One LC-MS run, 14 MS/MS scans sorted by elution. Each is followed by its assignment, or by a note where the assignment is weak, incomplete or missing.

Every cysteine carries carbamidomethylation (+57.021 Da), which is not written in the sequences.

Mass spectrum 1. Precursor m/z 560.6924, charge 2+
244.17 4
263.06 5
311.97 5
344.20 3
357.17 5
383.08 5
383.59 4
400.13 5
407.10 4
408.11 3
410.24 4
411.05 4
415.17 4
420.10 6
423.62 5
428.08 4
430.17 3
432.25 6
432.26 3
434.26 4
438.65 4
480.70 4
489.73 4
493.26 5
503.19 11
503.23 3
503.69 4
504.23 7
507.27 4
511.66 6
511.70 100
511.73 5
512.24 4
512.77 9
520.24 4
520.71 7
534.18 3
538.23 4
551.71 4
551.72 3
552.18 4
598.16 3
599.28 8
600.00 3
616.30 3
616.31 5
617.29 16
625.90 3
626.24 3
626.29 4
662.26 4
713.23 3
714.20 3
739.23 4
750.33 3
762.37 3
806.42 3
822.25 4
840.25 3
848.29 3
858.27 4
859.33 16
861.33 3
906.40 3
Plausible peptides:
  YY(ph)S(ph)DREK (90%)
Precursor mass error: +2.4 ppm | Explained intensity: 36%
Assignments: b2 (407.10) | y6-H3PO4(2+) (430.17) | y3 (432.26) | b6-H3PO4(2+) (438.65) | parent-H3PO4(2+) (511.70) | parent-NH3(2+) (552.18) | y5-H3PO4 (616.31) | y6-H3PO4 (859.33)

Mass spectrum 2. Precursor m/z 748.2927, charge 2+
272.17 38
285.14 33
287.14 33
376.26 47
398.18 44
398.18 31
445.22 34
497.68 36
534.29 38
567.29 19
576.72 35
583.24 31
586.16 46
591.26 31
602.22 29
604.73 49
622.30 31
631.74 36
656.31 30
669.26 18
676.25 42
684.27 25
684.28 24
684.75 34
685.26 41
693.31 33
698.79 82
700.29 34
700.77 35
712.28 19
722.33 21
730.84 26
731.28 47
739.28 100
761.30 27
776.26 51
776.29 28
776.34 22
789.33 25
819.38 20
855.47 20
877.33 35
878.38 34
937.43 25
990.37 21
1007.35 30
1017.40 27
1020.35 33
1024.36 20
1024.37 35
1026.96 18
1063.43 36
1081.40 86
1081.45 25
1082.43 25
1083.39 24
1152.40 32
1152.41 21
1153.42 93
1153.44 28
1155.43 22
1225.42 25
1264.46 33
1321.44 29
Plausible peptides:
  GASQAGM(ox)TGY(ph)GM(ox)PR (99%)
Precursor mass error: +5.1 ppm | Explained intensity: 27%
Assignments: y2 (272.17) | internal ASQ (287.14) | y10(2+) (576.72) | b7-NH3 (602.22) | y11-H2O(2+) (631.74) | y12(2+) (684.27) | y6-CH4SO (712.28) | parent-H2O(2+) (739.28) | y6 (776.29) | y7 (877.33) | y8-NH3 (1007.35) | b10 (1020.35) | y8 (1024.36) | y9 (1081.40) | y10 (1152.41) | b13 (1321.44)

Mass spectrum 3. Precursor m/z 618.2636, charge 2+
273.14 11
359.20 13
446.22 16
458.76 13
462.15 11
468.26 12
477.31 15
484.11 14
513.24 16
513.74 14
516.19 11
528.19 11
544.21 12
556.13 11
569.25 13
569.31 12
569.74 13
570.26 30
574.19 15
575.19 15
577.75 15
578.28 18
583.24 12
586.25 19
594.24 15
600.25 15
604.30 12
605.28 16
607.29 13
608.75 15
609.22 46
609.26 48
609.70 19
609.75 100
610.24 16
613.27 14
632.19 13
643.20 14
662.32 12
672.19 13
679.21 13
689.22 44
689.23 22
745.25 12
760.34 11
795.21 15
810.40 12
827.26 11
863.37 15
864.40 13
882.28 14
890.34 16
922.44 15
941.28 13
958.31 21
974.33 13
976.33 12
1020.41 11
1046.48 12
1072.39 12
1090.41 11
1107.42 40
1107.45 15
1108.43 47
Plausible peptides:
  KSY(ph)DDAESLK (90%)
Precursor mass error: +0.6 ppm | Explained intensity: 33%
Assignments: b4 (574.19) | parent-H2O(2+) (609.26) | parent-NH3(2+) (609.75) | y6 (662.32) | b5-NH3 (672.19) | b5 (689.22) | y7-NH3 (760.34) | b8-H2O (958.31) | b8 (976.33) | b9-NH3 (1072.39) | y9 (1107.42) | y9 13C (1108.43)

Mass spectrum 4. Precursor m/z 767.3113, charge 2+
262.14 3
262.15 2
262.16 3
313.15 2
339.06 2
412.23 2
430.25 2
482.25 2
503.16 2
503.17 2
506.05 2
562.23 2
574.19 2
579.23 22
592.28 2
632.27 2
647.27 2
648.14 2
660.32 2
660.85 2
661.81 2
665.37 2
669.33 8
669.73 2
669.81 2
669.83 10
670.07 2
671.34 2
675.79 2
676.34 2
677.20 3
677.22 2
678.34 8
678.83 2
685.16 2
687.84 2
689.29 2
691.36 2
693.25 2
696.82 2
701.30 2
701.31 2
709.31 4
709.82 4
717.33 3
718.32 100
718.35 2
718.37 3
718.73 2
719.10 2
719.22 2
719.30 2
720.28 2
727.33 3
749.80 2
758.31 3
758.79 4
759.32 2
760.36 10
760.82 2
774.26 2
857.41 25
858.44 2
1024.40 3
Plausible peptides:
  SQLY(ph)SDLHT(ph)PGR (75%)
  S(ph)QLYSDLHT(ph)PGR (15%)
Assignments, taking the likeliest candidate: y4-H3PO4 (412.23) | y5 (647.27) | parent-H3PO4(2+) (718.32) | parent-H2O(2+) (758.31) | parent-NH3(2+) (758.79) | y6 (760.36) | b6 (774.26) | b8 (1024.40)

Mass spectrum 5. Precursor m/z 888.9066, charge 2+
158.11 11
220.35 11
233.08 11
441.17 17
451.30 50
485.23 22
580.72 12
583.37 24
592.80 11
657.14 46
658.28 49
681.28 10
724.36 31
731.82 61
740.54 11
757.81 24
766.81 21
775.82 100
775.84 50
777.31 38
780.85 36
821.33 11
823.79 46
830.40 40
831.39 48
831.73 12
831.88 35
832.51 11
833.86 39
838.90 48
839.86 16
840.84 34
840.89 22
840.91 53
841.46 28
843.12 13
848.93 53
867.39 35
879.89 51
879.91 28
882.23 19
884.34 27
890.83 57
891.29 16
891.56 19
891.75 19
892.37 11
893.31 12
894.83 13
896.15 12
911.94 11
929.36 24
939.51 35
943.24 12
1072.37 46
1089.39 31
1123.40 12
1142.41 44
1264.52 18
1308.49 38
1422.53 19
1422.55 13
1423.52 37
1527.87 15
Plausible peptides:
  LIKNNASTDY(ph)DLSDK (90%)
Precursor mass error: +0.4 ppm | Explained intensity: 18%
Assignments: b4-H2O (451.30) | b5 (583.37) | b11(2+) (658.28) | y13-H2O(2+) (766.81) | y13(2+) (775.82) | parent-H2O(2+) (879.91) | y11 (1308.49) | y12 (1422.55)

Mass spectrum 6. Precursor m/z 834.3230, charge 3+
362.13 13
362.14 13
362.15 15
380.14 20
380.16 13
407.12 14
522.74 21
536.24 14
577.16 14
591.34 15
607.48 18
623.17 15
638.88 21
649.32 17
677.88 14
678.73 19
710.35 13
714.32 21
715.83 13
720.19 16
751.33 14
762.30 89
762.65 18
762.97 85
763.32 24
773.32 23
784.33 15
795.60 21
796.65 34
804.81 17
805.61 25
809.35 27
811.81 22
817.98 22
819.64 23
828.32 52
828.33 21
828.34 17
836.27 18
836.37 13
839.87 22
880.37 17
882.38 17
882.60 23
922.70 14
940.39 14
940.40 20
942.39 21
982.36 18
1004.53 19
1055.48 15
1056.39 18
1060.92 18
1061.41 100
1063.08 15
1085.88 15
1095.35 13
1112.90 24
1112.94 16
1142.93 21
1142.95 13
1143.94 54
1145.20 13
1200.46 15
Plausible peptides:
  DTYY(ph)DFDAEAADHKQEEDMK (90%)
Precursor mass error: +2.3 ppm | Explained intensity: 26% | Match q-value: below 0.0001
Assignments: b3-H2O (362.13) | b3 (380.14) | y8(2+) (522.74) | b4 (623.17) | b5-H2O (720.19) | y13(2+) (751.33) | y6-NH3 (762.30) | parent-H2O(3+) (828.32) | y15(2+) (882.38) | y17(2+) (1061.41) | y18(2+) (1142.93)

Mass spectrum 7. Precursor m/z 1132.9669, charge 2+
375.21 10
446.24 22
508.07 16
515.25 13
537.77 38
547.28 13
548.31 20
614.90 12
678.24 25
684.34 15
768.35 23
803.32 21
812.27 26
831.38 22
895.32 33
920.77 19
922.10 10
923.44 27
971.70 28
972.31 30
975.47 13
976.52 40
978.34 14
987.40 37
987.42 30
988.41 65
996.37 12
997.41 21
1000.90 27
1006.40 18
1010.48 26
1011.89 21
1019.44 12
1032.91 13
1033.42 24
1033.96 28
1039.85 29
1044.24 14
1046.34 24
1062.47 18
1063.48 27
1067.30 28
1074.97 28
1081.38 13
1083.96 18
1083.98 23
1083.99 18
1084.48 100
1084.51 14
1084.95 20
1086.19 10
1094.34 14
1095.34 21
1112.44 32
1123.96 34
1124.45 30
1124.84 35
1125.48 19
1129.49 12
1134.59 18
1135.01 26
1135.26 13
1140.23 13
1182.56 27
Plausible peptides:
  S(ph)LGGESSGGTT(ph)PVGSFHTEAAR (20%)
  SLGGES(ph)SGGTT(ph)PVGSFHTEAAR (10%)
  S(ph)LGGESSGGT(ph)TPVGSFHTEAAR (10%)
  S(ph)LGGES(ph)SGGTTPVGSFHTEAAR (10%)
Assignments, taking the likeliest candidate: y4 (446.24) | y5 (547.28) | y6 (684.34) | b9 (812.27) | b10-H2O (895.32) | y9 (975.47) | b11-H3PO4 (996.37) | parent-H3PO4(2+) (1083.98) | b11 (1094.34) | parent-H2O(2+) (1123.96) | parent-NH3(2+) (1124.45)

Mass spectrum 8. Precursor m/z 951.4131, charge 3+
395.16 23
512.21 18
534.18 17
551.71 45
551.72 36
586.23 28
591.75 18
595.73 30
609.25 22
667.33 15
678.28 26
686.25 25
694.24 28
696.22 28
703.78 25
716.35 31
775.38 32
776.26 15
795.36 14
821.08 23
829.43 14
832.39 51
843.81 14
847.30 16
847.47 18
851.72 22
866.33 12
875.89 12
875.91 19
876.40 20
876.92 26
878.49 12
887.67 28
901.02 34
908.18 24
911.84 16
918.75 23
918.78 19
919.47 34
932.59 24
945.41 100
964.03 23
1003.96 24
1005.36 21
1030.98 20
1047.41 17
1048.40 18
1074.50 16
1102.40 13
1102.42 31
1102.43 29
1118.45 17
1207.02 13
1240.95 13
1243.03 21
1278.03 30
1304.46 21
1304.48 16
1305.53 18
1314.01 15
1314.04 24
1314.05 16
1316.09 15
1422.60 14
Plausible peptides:
  KVPYLASSPSTSDGGTDSPGTAS(ph)PS(ph)PTK (75%)
  KVPYLASSPSTSDGGTDSPGTAS(ph)PSPT(ph)K (10%)
Assignments, taking the likeliest candidate: y4 (512.21) | y10(2+) (551.71) | y11-H2O(2+) (586.23) | b13(2+) (667.33) | y6-H3PO4 (678.28) | y6 (776.26) | b8-NH3 (829.43) | b17(2+) (832.39) | y7 (847.30) | b18(2+) (875.91) | y18(2+) (911.84) | parent-H3PO4(3+) (918.75) | parent-H2O(3+) (945.41) | y9 (1005.36) | y21(2+) (1047.41) | y10 (1102.42) | y12 (1304.48)

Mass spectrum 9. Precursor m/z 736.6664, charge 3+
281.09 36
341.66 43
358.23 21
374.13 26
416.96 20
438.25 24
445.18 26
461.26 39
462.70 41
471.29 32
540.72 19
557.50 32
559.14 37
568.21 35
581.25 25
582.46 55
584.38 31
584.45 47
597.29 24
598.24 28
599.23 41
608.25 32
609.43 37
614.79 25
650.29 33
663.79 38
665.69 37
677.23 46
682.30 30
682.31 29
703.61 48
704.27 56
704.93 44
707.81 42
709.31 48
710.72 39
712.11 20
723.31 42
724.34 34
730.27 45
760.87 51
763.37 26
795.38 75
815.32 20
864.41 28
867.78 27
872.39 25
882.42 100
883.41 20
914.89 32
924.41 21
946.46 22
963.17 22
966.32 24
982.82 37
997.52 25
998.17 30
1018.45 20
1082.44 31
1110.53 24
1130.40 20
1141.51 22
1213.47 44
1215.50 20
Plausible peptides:
  RTGS(ph)NISGASSDISLDEQYK (65%)
  RT(ph)GSNISGASSDISLDEQYK (15%)
  RTGSNIS(ph)GASSDISLDEQYK (5%)
Assignments, taking the likeliest candidate: y5(2+) (341.66) | b9(2+) (462.70) | b11-H2O(2+) (540.72) | b12-H2O(2+) (598.24) | b13-H3PO4(2+) (614.79) | b13(2+) (663.79) | y5 (682.31) | b6 (709.31) | y6 (795.38) | y7-H2O (864.41) | y7 (882.42) | b9 (924.41) | y9 (1110.53) | b12 (1213.47)

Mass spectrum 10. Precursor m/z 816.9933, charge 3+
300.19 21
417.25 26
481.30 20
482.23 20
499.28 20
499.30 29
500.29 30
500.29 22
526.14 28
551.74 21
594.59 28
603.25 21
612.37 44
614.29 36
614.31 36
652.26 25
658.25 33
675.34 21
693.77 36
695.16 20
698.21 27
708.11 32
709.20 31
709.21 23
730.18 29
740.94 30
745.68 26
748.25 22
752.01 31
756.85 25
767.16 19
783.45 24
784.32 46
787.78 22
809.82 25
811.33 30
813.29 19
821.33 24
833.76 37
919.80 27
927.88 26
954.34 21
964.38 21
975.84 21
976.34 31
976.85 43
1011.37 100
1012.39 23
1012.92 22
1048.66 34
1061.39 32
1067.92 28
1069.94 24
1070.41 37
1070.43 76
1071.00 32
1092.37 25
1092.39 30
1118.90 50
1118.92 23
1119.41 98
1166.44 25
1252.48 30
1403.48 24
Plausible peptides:
  VLSQALNGDS(ph)DS(ph)EDMLNSEHK (75%)
  VLSQALNGDSDS(ph)EDMLNS(ph)EHK (10%)
Assignments, taking the likeliest candidate: b3 (300.19) | y4-H2O (482.23) | b5 (499.28) | y9(2+) (551.74) | b6 (612.37) | y5 (614.29) | b8 (783.45) | parent-H3PO4(3+) (784.32) | parent-NH3(3+) (811.33) | y14-H3PO4(2+) (813.29) | y13(2+) (833.76) | y16(2+) (975.84) | y16(2+) 13C (976.34) | y16(2+) 13C2 (976.85) | y17(2+) (1011.37) | y19(2+) (1118.90) | y19(2+) 13C (1119.41) | y20-H2O(2+) (1166.44)

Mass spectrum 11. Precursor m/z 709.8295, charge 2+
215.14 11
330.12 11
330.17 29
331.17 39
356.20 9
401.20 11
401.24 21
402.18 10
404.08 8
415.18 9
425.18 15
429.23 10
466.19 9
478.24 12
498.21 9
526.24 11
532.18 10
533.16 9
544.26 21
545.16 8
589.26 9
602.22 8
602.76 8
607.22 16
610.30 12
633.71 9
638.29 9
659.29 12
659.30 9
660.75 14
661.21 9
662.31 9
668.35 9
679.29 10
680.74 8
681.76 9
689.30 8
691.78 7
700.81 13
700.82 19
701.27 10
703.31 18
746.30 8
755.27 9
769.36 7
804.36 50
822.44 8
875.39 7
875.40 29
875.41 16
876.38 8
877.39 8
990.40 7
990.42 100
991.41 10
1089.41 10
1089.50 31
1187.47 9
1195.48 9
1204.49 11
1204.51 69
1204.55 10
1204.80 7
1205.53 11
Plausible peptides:
  TLDVDATY(ph)EIAK (99%)
Precursor mass error: +4.7 ppm | Explained intensity: 45% | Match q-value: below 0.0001
Assignments: b2 (215.14) | b3 (330.17) | b4 (429.23) | b5-H2O (526.24) | b5 (544.26) | internal ATY(ph)E (545.16) | y10(2+) (602.76) | y11(2+) (659.30) | parent-H2O(2+) (700.82) | y5 (703.31) | y6 (804.36) | y7 (875.39) | y7 13C (876.38) | y7 13C2 (877.39) | y8 (990.42) | y9 (1089.50) | y10-NH3 (1187.47) | y10 (1204.51)

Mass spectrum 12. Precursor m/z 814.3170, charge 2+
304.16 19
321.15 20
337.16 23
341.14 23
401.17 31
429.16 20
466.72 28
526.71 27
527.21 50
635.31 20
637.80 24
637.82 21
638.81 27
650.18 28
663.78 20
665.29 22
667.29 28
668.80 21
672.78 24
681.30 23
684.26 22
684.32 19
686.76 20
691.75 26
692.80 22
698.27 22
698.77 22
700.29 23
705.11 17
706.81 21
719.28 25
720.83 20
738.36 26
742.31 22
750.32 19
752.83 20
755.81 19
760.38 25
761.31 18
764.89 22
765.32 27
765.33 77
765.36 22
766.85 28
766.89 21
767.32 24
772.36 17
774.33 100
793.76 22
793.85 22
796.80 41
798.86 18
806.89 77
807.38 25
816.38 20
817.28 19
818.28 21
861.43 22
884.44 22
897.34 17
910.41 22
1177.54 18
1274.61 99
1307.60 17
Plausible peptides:
  (ac)-MWS(ph)EGRYEYER (35%)
  (ac)-MWSEGRY(ph)EYER (15%)
Assignments, taking the likeliest candidate: y2 (304.16) | b3-H3PO4 (429.16) | y10-NH3(2+) (719.28) | y5-NH3 (742.31) | parent-H3PO4(2+) (765.33)

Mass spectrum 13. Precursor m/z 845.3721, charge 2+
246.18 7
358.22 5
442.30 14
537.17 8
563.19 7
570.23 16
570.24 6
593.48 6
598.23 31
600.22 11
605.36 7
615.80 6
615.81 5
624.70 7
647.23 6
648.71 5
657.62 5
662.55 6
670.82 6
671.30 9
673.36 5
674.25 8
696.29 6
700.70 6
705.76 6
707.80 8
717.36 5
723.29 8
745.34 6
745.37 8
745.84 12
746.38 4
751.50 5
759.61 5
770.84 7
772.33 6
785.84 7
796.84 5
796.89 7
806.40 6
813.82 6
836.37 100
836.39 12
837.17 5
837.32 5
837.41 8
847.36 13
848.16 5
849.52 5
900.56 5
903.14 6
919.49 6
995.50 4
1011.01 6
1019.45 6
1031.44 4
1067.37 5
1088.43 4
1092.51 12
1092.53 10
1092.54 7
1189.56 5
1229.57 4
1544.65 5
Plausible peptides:
  EAMEHPY(ph)FYPVVK (98%)
Precursor mass error: -0.8 ppm | Explained intensity: 40% | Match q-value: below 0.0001
Assignments: y2 (246.18) | y4 (442.30) | a5 (570.23) | b5 (598.23) | y5 (605.36) | y10-H2O(2+) (670.82) | y10-NH3(2+) (671.30) | y11(2+) (745.34) | b12(2+) (772.33) | parent-H2O(2+) (836.37) | b8-H2O (1067.37) | y8 (1092.53) | y9 (1229.57)

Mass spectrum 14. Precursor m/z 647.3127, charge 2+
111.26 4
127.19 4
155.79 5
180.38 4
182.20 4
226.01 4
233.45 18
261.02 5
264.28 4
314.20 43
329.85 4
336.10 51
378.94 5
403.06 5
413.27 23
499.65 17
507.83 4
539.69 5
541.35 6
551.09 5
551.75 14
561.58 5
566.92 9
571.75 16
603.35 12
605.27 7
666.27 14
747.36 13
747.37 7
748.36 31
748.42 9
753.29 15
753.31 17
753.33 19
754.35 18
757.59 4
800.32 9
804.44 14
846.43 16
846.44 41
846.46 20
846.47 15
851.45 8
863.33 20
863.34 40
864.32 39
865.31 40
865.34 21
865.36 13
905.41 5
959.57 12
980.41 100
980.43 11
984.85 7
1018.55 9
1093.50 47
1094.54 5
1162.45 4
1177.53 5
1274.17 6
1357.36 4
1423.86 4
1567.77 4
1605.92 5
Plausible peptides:
  SLLVQSY(ph)FEK (95%)
Precursor mass error: +4.2 ppm | Explained intensity: 38% | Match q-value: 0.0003
Assignments: b3 (314.20) | b4 (413.27) | y4 (666.27) | y5 (753.29) | y6-H2O (863.34) | y6-NH3 (864.32) | y6-NH3 13C (865.31) | y7 (980.41) | y8 (1093.50)

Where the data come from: This one is from Homo sapiens. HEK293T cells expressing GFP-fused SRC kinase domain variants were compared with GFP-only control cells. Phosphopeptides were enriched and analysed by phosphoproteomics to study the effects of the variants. Lysate digested with EasyPep Mini kit; phosphopeptides enriched with High-Select TiO2 kit; LC-MS/MS. Sample details: strain: HEK293T; material: cell lysate; extract: TiO2 phosphopeptide enrichment. The protein sample was treated with trypsin for digestion.